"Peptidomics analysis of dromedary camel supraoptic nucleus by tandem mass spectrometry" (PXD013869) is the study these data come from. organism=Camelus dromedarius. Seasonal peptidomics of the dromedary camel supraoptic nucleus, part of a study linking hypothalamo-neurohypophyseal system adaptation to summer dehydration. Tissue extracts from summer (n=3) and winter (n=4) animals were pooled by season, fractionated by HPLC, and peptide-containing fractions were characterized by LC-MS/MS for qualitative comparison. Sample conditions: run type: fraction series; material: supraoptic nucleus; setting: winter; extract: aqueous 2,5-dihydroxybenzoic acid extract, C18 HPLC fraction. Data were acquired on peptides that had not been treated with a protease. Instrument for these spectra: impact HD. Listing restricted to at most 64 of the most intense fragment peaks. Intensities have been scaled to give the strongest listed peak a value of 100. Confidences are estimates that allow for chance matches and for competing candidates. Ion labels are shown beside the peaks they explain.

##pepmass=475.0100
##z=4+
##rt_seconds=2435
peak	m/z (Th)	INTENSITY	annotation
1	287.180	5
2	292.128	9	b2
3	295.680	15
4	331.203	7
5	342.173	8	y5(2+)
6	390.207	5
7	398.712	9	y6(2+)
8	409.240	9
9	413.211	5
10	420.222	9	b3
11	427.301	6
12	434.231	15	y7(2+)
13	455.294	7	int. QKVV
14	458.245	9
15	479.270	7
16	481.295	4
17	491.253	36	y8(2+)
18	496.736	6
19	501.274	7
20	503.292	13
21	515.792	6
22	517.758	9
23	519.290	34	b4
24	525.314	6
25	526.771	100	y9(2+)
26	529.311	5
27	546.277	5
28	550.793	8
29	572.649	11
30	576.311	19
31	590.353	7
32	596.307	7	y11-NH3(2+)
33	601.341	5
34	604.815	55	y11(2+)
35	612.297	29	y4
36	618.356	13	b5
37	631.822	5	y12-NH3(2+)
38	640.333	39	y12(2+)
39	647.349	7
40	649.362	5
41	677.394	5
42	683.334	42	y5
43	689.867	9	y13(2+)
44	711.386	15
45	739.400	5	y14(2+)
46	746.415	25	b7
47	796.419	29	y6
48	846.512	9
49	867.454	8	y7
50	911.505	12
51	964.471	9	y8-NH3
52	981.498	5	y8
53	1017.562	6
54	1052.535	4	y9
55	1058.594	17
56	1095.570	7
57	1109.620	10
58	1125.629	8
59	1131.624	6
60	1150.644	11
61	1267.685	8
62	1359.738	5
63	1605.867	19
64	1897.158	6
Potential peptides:
1) YQKVVAGVANALAHRYH: 99%
Elemental formula: C86H133N27O22
Share of listed intensity explained: 60%
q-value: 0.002
Observed mass: 1896.011 Da
Order not fixed by the main ion series: Y1-Q2, H14-H17